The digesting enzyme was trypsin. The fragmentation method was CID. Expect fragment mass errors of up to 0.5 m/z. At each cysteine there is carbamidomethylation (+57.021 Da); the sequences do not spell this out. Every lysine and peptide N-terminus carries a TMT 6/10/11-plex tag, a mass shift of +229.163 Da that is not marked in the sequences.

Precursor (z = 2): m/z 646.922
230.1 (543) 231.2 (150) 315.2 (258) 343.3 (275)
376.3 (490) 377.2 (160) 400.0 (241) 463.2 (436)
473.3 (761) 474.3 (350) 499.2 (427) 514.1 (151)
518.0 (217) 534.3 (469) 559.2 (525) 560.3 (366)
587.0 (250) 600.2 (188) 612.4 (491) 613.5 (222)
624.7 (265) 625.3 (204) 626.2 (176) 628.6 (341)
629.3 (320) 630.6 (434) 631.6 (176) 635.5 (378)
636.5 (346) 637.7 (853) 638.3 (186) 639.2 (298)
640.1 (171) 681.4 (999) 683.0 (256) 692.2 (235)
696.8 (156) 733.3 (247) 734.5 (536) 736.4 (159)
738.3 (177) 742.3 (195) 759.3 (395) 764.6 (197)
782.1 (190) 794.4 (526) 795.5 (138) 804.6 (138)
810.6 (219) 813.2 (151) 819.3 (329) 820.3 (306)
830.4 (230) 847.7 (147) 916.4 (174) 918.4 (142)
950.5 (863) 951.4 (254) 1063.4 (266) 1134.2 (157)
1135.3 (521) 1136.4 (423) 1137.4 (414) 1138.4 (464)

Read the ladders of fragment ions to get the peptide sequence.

The precursor's neutral mass is 1291.829 Da, given m/z 646.922 and charge 2+.

The y series is read from the C-terminus and starts from water plus a proton (19.018):
y1 376.3: +357.3 = K(+229.16)
y2 463.2: +86.9 = S
y3 534.3: +71.1 = A
y4 681.4: +147.1 = F
y5 794.4: +113.0 = L/I
y ion 950.5: +156.1 = possibly R, or G + V (order not shown)
Between the last y ion and the whole peptide (MH+): 342.3 = L/I with the terminal +229.16

Reading the b ions from the N-terminus, with a proton (1.007) as the start:
b1 343.3: +342.3 = L/I with the terminal +229.16
b ion 499.2: +155.9 = possibly R, or G + V (order not shown)
b ion 612.4: +113.2 = L/I
b ion 759.3: +146.9 = F
b ion 830.4: +71.1 = A
What remains between the final b ion and the whole peptide (MH+, less water)? 444.4 = possibly K(+229.16) + S (order not shown)

The steps fix L[155.9]LFASK, where a mass stands for residues that they leave open. I and L are not distinguished.

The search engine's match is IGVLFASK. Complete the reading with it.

155.9 Da is GV, whose residues add up to 156.090.
Peptide mass: 1291.827 Da (calculated).

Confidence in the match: almost certain, 99%
Annotated peaks: a1 (315.2) | b1 (343.3) | y1 (376.3) | y1 isotope (377.2) | y2 (463.2) | b3 (499.2) | y3 (534.3) | b4 (612.4) | b4 isotope (613.5) | precursor-H2O^2+ (637.7) | y4 (681.4) | b5 (759.3) | y5 (794.4) | y5 isotope (795.5) | b6 (830.4) | y7 (950.5) | y7 isotope (951.4)